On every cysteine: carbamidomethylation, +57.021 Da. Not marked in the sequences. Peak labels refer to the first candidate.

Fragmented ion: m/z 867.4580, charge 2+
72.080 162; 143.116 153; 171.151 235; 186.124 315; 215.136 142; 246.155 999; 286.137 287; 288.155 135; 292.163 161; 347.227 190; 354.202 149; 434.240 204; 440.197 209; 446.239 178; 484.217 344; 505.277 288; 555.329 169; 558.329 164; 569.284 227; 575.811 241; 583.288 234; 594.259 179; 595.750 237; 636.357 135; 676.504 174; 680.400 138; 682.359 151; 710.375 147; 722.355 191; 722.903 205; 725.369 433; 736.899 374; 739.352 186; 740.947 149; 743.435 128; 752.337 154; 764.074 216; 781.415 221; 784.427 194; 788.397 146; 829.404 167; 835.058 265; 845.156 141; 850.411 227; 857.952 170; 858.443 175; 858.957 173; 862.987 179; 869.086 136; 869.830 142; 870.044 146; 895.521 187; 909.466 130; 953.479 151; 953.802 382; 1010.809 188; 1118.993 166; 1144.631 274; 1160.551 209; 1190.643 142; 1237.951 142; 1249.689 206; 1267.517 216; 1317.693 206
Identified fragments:
mz,ion
246.16,y2
569.28,y5
781.42,y7
1317.69,y12
858.44,precursor-H2O 2+
72.08,imm(V)
682.36,y6
953.48,b9
215.14,b2
Best match: TLAMQASHLVLHADAR 90%
Modified residues: none
Elemental formula: C74H124N24O22S
Mass error: -1.6 ppm
Explained intensity: 18%
Bonds covered: 6 of 15
Protein: Stabilizer of axonemal microtubules 5 (SAXO5, F6YUL7)
Taxon: Equus caballus
Measured neutral mass: 1732.901 Da
Stretches of unproven order: T1-L2, A3-M4, Q5-L9, H12-D14, A15-R16

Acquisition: Species sampled: Equus caballus. Conditions of this sample: material: spermatozoa; method: reversed-phase UHPLC, positive ESI, Q-TOF, auto MS/MS, label-free. The digesting enzyme was trypsin. These are CID spectra.